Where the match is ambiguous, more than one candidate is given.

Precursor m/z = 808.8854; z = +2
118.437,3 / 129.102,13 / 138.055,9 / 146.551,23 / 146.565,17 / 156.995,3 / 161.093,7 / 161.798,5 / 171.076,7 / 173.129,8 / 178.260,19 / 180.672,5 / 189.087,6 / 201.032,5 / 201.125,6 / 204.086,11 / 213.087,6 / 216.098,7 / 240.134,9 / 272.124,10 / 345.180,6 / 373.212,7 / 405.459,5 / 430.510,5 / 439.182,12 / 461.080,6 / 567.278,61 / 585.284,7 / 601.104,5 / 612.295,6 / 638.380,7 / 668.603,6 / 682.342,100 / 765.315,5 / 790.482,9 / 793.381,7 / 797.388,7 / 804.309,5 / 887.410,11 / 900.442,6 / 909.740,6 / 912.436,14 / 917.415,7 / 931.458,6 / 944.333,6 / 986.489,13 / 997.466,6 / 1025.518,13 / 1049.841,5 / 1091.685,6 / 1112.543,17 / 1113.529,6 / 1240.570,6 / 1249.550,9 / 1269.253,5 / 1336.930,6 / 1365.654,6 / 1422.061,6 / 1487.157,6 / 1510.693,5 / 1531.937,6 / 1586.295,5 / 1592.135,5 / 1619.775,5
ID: TSTSQSLTEPPDEKP - almost certain, 99%
Mass error: -0.9 ppm; Matched intensity: 48%; Cleavages seen: 7 of 14; Source protein: Late secretory pathway protein AVL9 homolog (AVL9, Q8NBF6); Location: 634-648; Protein's organism: Homo sapiens; Residues the ladder does not order: T1-S2, T3-Q5, T8-E9, P11-D12, E13-P15
Peak annotations: y3 373.21, y5 585.28, y6 682.34, y8 912.44, y9 1025.52, y10 1112.54, b2 189.09, y5-H2O 567.28, y7-H2O 793.38, y11-NH3++ 612.30, b2-H2O 171.08, b3-H2O 272.12, b9-H2O 917.42, a2 161.09, internal SL-CO 173.13, internal SL 201.13, internal PD 213.09, internal SQ 216.10, internal EPPD 439.18

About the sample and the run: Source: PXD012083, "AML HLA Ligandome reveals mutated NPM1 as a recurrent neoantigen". Source organism: Homo sapiens. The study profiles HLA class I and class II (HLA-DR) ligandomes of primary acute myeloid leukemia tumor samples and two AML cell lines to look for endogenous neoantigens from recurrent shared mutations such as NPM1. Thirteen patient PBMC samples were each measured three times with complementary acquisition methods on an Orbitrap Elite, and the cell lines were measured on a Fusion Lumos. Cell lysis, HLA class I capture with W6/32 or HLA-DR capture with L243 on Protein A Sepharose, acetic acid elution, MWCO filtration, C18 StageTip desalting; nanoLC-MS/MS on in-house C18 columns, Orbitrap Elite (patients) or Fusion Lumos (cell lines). Prep note: protease digestion skipped. The experiment used HCD for fragmentation.